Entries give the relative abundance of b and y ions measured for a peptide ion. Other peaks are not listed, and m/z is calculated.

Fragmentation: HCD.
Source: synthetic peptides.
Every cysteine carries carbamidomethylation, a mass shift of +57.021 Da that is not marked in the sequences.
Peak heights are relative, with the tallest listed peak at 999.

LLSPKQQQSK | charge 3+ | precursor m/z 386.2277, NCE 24
147.11(20) "y1"; 227.18(100) "b2"; 234.14(30) "y2"; 334.21(50) "b6++"; 373.71(120) "y6++"; 422.24(360) "y7++"
465.75(999) "y8++"; 490.26(20) "y4"; 522.30(210) "y9++"; 618.32(70) "y5"; 746.42(50) "y6"; 843.47(30) "y7"

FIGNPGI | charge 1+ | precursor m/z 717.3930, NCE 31
189.12(20) "y2"; 261.16(240) "b2"; 286.18(999) "y3"; 318.18(80) "b3"; 400.22(40) "y4"; 432.22(120) "b4"
529.28(10) "b5"; 586.30(20) "b6"

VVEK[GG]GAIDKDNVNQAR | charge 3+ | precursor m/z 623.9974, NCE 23
175.12(10) "y1"; 199.14(240) "b2"; 328.19(40) "b3"; 374.21(10) "y3"; 472.75(50) "y8++"; 488.26(120) "y4"
527.80(10) "b9++"; 530.26(90) "y9++"; 570.32(110) "b4"; 585.31(40) "b10++"; 586.80(80) "y10++"; 587.33(70) "y5"
622.32(70) "y11++"; 627.35(20) "b5"; 642.33(60) "b11++"; 650.83(539) "y12++"; 691.87(90) "b12++"; 698.38(30) "b6"
701.37(50) "y6"; 771.90(250) "y13++"; 811.47(30) "b7"; 816.40(40) "y7"; 836.42(999) "y14++"; 885.96(130) "y15++"
926.49(30) "b8"; 944.49(10) "y8"

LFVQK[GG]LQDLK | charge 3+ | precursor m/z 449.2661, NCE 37
147.11(609) "y1"; 260.20(999) "y2"; 261.16(539) "b2"; 360.23(60) "b3"; 375.22(320) "y3"; 429.76(10) "y6++"
488.29(30) "b4"; 493.79(10) "y7++"; 503.28(380) "y4"; 616.37(539) "y5"; 730.42(30) "b5"; 858.50(230) "y6"
971.57(20) "b7"; 986.56(80) "y7"; 1085.63(20) "y8"

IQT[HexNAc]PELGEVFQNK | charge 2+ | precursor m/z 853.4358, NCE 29
147.11(10) "y1"; 242.15(559) "b2"; 261.16(50) "y2"; 389.21(40) "y3"; 536.28(140) "y4"; 580.80(240) "y10++"
635.35(80) "y5"; 764.39(40) "y6"; 772.37(10) "b5"; 821.42(230) "y7"; 934.50(120) "y8"; 1063.54(50) "y9"
1160.59(999) "y10"

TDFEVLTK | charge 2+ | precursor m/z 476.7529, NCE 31
147.11(140) "y1"; 217.08(589) "b2"; 248.16(430) "y2"; 361.24(360) "y3"; 364.15(40) "b3"; 368.72(40) "y6++"
460.31(370) "y4"; 493.19(50) "b4"; 589.36(370) "y5"; 592.26(20) "b5"; 705.35(20) "b6"; 736.42(999) "y6"
851.45(370) "y7"

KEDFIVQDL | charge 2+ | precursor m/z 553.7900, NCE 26
132.10(410) "y1"; 247.13(719) "y2"; 258.14(40) "b2"; 366.70(90) "b6++"; 373.17(70) "b3"; 375.19(280) "y3"
474.26(160) "y4"; 488.24(40) "b8++"; 520.24(130) "b4"; 587.34(20) "y5"; 633.32(999) "b5"; 732.39(939) "b6"
860.45(500) "b7"; 975.48(539) "b8"

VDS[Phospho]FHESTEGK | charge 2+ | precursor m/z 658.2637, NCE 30
147.11(200) "y1"; 204.13(999) "y2"; 215.10(160) "b2"; 333.18(110) "y3"; 382.10(50) "b3"; 394.18(160) "y7++"
434.22(140) "y4"; 467.72(270) "y8++"; 521.26(390) "y5"; 551.22(410) "y9++"; 608.73(100) "y10++"; 650.30(699) "y6"
666.23(100) "b5"; 787.36(819) "y7"; 795.27(90) "b6"; 934.43(350) "y8"; 1101.42(80) "y9"; 1112.39(150) "b9"
1216.45(60) "y10"

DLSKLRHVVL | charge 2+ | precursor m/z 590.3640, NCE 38
132.10(205) "y1"; 229.12(640) "b2"; 231.17(384) "y2"; 316.15(102) "b3"; 357.22(102) "b6++"; 425.75(640) "b7++"
432.79(77) "y7++"; 467.30(205) "y4"; 475.28(743) "b8++"; 476.31(205) "y8++"; 524.82(256) "b9++"; 532.85(51) "y9++"
557.33(77) "b5"; 623.40(461) "y5"; 713.43(384) "b6"; 736.48(743) "y6"; 850.49(640) "b7"; 864.58(359) "y7"
949.56(230) "b8"; 951.61(999) "y8"

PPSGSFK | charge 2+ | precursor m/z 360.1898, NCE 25
147.11(100) "y1"; 195.11(20) "b2"; 294.18(30) "y2"; 311.66(370) "y6++"; 339.17(10) "b4"; 381.21(10) "y3"
426.20(60) "b5"; 438.23(50) "y4"; 525.27(180) "y5"; 573.27(50) "b6"; 622.32(999) "y6"